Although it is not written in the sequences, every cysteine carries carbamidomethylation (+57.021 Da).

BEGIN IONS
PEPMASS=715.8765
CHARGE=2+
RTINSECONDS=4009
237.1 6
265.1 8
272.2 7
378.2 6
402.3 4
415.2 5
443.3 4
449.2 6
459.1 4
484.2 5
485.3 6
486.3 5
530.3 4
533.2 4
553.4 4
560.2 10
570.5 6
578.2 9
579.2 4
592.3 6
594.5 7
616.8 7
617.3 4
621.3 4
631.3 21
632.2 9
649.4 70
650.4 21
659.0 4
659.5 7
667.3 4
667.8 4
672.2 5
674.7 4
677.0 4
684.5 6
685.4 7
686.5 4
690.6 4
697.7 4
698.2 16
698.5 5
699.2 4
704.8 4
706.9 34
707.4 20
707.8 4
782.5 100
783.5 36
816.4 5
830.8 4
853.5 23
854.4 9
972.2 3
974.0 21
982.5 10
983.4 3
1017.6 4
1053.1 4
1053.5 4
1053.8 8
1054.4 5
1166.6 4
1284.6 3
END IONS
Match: TYIAEAPPELAQK
Confidence: very strong, 99%
Elemental formula: C65H103N15O21; Error: -4.8 ppm; Bonds covered: 7 of 12; Protein: Uncharacterized protein (AB1Y20_010481, A0AB34IRM0); Organism: Prymnesium parvum; Measured neutral mass: 1429.738 Da
Annotation: 237.1: a(2), 265.1: b(2), 378.2: b(3), 449.2: b(4), 560.2: b(5)-H2O, 578.2: b(5), 579.2: b(5) isotope, 621.3: a(6), 631.3: b(6)-H2O, 632.2: b(6)-H2O isotope, 649.4: b(6), 650.4: b(6) isotope, 667.3: y(6)-H2O, 685.4: y(6), 686.5: y(6) isotope, 706.9: parent-H2O 2+, 782.5: y(7), 783.5: y(7) isotope, 853.5: y(8), 854.4: y(8) isotope, 982.5: y(9), 983.4: y(9) isotope, 1053.5: y(10), 1166.6: y(11), 1284.6: b(12)

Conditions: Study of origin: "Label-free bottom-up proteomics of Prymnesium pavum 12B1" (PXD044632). The biological source of the sample is Prymnesium parvum. Conditions of this sample: strain: 12B1; material: lyophilized cell pellet; extract: tryptic peptides (urea/SDS lysate). enzyme=trypsin. Data were collected with CID fragmentation on Orbitrap Fusion. MS2 resolution: low (0.5 m/z tolerance).